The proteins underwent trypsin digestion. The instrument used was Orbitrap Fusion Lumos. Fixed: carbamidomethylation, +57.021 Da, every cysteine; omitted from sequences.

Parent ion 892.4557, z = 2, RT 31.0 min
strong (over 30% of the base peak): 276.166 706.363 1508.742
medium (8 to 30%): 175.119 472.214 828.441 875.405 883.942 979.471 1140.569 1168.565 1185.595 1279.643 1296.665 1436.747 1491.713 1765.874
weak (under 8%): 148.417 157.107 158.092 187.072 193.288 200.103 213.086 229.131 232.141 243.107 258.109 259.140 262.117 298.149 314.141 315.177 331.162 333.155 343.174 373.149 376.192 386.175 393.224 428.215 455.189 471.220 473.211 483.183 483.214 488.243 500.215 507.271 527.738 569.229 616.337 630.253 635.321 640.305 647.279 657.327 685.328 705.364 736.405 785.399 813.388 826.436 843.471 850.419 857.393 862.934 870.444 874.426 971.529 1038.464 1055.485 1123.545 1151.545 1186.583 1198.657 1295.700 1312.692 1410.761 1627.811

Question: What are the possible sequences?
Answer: RGEENVQQGDLKPGTR (0.99)

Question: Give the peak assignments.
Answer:
157.11  y(1)-H2O
158.09  y(1)-NH3
175.12  y(1)
187.07  int. GE
259.14  y(2)-NH3
276.17  y(2)
315.18  a(3)
343.17  b(3)
455.19  b(4)-NH3
471.22  b(8)++
472.21  b(4)
569.23  b(5)-NH3
685.33  b(6)
813.39  b(7)
826.44  y(8)-NH3
843.47  y(8)
883.94  prec-NH3++
971.53  y(9)
1198.66  y(11)
1312.69  y(12)
1491.71  b(14)-NH3
1508.74  b(14)
1627.81  y(15)

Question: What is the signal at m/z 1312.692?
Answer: At m/z 1312.692 the ion is y(12), which denotes the last 12 residues (NVQQGDLKPGTR), charge 1+.

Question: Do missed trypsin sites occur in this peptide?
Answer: The count is 1, after R1.

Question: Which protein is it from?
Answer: Uncharacterized protein (g.30735, A0A1B6FGM1, Cuerna arida), residues 518 to 533; number of other genes with the same peptide: 1.